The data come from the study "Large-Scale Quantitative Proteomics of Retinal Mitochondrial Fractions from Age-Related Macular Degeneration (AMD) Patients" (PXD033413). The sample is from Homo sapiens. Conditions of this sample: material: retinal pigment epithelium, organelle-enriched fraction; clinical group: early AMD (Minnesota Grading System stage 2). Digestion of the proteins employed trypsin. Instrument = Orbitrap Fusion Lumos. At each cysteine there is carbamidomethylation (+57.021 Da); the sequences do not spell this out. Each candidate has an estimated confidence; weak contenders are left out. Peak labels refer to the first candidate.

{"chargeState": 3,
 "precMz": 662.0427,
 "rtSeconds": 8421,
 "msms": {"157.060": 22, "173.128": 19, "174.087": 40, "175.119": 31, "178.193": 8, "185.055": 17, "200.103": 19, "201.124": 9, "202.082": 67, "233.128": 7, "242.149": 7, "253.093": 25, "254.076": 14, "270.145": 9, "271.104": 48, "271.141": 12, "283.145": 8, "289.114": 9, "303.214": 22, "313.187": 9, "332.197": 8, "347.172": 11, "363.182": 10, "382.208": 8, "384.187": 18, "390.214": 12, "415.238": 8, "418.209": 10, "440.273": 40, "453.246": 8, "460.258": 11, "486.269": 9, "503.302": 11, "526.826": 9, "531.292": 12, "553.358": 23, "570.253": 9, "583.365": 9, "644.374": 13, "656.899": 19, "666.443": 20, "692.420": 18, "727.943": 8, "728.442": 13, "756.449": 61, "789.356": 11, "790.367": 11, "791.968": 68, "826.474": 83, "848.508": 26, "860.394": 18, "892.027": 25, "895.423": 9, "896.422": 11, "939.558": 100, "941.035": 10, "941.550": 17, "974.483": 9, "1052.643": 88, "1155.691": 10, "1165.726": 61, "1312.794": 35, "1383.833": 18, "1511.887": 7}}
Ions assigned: y7 (939.56), y8 (1052.64), y6 (826.47), y14^2+ (791.97), b2 (202.08), y9 (1165.73), y13^2+ (756.45), b3-H2O (271.10), y3 (440.27), a2 (174.09), y10 (1312.79), y1 (175.12), y15^2+ (848.51), y16^2+ (892.03), y4 (553.36), y2 (303.21), y5 (666.44), internal AGA (200.10), internal SL-CO (173.13), y10^2+ (656.90), y11 (1383.83), y11^2+ (692.42), b4-H2O (384.19), b2-NH3 (185.06), y12^2+ isotope (728.44), internal AGAA (271.14), internal GAAF (347.17), internal SL (201.12), y8^2+ (526.83), y9^2+ (583.37), b3 (289.11), internal LAGA (313.19), y12^2+ (727.94), internal AFL (332.20), internal LAG (242.15), y13 (1511.89)
Call: NSSLAGAAFLLLCLLHKR (confident)
Modified residues: only the fixed ones
Explained intensity: 77%
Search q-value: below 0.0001
Source protein: ATP-binding cassette sub-family D member 3 (ABCD3, P28288)
Position in protein: 12-29
Organism: Homo sapiens
Neutral mass: 1983.106 Da
Order not fixed by the main ion series: N1-S2